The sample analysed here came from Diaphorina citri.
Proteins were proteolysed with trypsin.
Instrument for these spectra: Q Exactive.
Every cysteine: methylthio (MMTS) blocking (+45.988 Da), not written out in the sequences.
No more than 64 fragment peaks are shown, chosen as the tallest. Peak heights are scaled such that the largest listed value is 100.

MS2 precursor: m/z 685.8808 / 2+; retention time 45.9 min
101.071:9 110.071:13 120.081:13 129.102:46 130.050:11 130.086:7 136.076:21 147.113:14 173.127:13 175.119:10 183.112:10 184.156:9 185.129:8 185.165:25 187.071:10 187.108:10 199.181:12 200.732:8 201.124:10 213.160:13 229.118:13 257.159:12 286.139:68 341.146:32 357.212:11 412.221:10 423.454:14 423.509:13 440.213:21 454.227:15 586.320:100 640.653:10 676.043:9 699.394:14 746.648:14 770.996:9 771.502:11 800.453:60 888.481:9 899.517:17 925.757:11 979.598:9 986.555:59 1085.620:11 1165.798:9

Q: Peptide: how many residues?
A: It contains 14 residues.

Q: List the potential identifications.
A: GDIVSVTLPGGEVK
Est. probability: 99%

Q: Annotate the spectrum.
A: y1-H2O = 129.10; y1-NH3 = 130.09; y1 = 147.11; int VT-CO = 173.13; int VT-H2O = 183.11; int IV-CO = 185.17; int GE = 187.07; int VS = 187.11; int VT = 201.12; int IV = 213.16; int DI = 229.12; b3 = 286.14; int PGGE = 341.15; y3-H2O = 357.21; int PGGEV = 440.21; b5-H2O = 454.23; y6 = 586.32; y7 = 699.39; y8 = 800.45; y9 = 899.52; y10 = 986.56; y11 = 1085.62

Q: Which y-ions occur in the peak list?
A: y1, y6, y7, y8, y9, y10 and y11.

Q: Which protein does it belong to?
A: Myosin heavy chain, muscle-like isoform X2 (LOC103524328, A0A3Q0JLG5), residues 58 to 71.

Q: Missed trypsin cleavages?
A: None were missed.

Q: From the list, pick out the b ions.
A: b3.